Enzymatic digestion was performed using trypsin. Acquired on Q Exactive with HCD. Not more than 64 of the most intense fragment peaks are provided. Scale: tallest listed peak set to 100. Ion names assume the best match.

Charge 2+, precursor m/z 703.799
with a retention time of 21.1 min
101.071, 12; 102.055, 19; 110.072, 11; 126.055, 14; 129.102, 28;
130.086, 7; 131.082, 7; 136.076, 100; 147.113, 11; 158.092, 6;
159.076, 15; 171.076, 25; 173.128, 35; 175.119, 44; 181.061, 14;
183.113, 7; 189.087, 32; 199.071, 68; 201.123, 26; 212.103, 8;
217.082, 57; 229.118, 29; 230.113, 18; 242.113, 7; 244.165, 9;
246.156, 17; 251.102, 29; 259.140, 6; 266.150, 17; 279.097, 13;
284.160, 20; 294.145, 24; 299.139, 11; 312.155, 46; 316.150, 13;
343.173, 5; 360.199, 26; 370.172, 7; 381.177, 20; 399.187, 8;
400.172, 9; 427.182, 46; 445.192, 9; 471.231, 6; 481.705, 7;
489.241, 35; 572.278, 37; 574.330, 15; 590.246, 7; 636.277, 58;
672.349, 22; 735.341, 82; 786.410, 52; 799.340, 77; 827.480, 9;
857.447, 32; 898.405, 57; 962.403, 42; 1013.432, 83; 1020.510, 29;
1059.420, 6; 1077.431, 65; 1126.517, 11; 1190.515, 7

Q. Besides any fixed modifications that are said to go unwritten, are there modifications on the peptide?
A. Yes, the peptide carries oxidation on M7.

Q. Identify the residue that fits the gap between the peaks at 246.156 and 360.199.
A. The separation is 114.043, consistent with asparagine (N) at residue mass 114.043.

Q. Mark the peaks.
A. 102.055 a(1), 136.076 imm(Y), 158.092 y(1)-NH3, 173.128 int SI-CO, 175.119 y(1), 183.113 int SI-H2O, 189.087 a(2), 199.071 b(2)-H2O, 201.123 int SI, 217.082 b(2), 229.118 int ID, 246.156 y(2), 251.102 int DY-CO, 279.097 int DY, 312.155 b(3)-H2O, 316.150 int SID, 343.173 y(3)-NH3, 360.199 y(3), 400.172 y(6)(2+), 427.182 b(4)-H2O, 445.192 b(4), 471.231 y(4)-H2O, 481.705 y(7)(2+), 489.241 y(4), 572.278 y(5)-CH4SO, 590.246 b(5)-H2O, 636.277 y(5), 735.341 y(6)-CH4SO, 799.340 y(6), 898.405 y(7)-CH4SO, 962.403 y(7), 1013.432 y(8)-CH4SO, 1059.420 y(8)-H2O, 1077.431 y(8), 1126.517 y(9)-CH4SO, 1190.515 y(9)

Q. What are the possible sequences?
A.
  ESIDYYM[Oxidation]ENAR: 0.99